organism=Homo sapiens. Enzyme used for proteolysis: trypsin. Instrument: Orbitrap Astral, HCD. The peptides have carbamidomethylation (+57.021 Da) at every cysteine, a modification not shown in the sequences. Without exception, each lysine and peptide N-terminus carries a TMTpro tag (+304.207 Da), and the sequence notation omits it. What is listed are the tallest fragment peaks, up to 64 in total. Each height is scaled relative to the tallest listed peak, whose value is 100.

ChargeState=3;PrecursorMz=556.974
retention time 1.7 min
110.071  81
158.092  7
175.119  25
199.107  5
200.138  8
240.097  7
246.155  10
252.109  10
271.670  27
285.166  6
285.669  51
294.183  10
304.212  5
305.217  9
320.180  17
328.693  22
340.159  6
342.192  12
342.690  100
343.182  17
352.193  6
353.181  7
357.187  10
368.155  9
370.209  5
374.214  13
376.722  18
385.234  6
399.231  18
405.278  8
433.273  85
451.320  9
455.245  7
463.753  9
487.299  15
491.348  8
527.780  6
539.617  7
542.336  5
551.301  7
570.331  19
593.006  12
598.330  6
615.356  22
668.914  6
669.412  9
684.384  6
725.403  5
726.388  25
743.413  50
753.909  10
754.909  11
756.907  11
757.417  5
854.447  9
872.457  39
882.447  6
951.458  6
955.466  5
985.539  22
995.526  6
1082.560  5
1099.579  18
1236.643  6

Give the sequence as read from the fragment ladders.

At charge 3+, a precursor m/z of 556.974 gives a neutral mass of 1667.900 Da.

Reading the y ions from the C-terminus, with water plus a proton (19.018) as the start:
y1 175.119: +156.101 = R
y2 246.155: +71.036 = A
y3 374.214: +128.059 = Q
y4 487.299: +113.085 = L/I
y5 615.356: +128.057 = Q
y6 743.413: +128.057 = Q
y7 872.457: +129.044 = E
y8 985.539: +113.082 = L/I
y9 1099.579: +114.040 = N
y10 1236.643: +137.064 = H
Step from the last y ion to MH+: 432.26 = Q with the terminal +304.21

The b series is read from the N-terminus and starts from a proton (1.007):
b1 433.273: +432.266 = Q with the terminal +304.21
b2 570.331: +137.058 = H

The match is QHNLEQQIQAR (calculated mass 1667.903 Da). Telling L from I takes more than these masses.

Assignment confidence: 99%
Identified fragments: 110.071 is imm H, 158.092 is y1-NH3, 175.119 is y1, 246.155 is y2, 252.109 is int HN, 285.669 is b2 2+, 342.690 is b3 2+, 357.187 is y3-NH3, 370.209 is int QQI, 374.214 is y3, 399.231 is b4 2+, 405.278 is a1, 433.273 is b1, 455.245 is b5-NH3 2+, 463.753 is b5 2+, 487.299 is y4, 527.780 is b6 2+, 542.336 is a2, 551.301 is parent-NH3 3+, 570.331 is b2, 598.330 is y5-NH3, 615.356 is y5, 726.388 is y6-NH3, 743.413 is y6, 854.447 is y7-H2O, 872.457 is y7, 985.539 is y8, 1082.560 is y9-NH3, 1099.579 is y9, 1236.643 is y10